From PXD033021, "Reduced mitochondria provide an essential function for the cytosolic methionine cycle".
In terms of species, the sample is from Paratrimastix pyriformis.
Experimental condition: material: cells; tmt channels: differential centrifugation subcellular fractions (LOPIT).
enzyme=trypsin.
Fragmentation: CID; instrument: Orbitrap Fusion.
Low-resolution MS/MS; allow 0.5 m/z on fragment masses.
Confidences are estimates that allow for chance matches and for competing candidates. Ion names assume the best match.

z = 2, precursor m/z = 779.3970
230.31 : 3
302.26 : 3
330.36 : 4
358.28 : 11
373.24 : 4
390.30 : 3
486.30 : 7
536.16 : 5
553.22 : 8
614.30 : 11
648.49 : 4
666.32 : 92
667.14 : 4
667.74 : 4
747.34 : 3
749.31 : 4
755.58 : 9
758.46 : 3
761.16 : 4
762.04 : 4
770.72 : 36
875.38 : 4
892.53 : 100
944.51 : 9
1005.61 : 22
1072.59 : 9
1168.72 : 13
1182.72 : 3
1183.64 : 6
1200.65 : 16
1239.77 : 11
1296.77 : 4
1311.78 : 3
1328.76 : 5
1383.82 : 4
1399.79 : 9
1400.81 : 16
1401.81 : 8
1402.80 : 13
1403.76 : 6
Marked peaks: y3-NH3 302.26, a1 330.36, b1 358.28, y4-NH3 373.24, y4 390.30, b2 486.30, y5 553.22, b3 614.30, y6-H2O 648.49, y6 666.32, y6 isotope 667.14, precursor-H2O^2+ 770.72, b5-NH3 875.38, b5 892.53, y8 944.51, b6 1005.61, y9 1072.59, b7 1168.72, y10-H2O 1182.72, y10-NH3 1183.64, y10 1200.65, b8 1239.77, b9 1296.77, b10 1383.82
Match: [TMT6plex]-QQQYDIYAGSR, almost certain, 99%
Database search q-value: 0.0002; Species: Paratrimastix pyriformis; Observed mass: 1556.779 Da; Order taken from the database: Y4-D5